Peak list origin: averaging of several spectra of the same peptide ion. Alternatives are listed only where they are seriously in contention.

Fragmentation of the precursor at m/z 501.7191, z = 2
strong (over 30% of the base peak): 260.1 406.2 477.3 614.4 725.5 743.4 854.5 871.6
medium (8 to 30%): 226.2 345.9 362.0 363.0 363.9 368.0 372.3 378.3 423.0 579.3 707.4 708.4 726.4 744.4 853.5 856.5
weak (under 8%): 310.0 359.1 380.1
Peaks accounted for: 406.2 is y4, 477.3 is y5 +A, 614.4 is y6 +H, 743.4 is y7 +E, 871.6 is y8 +Q, 260.1 is b2 +MQ, 856.5 is b8, 853.5 is y8-H2O, 579.3 is b5-H2O, 372.3 is b3-NH3 or y7^2+, 744.4 is y7 isotope
Match: MQEHAGSDK
Probability correct: 99%
Molecular formula: C39H63N13O16S
Matched intensity: 63%
Order not shown by the fragments: G6-D8

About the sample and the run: The sample derives from Zea mays. Precursor fragmentation: HCD. Expect fragment mass errors of up to 0.5 m/z.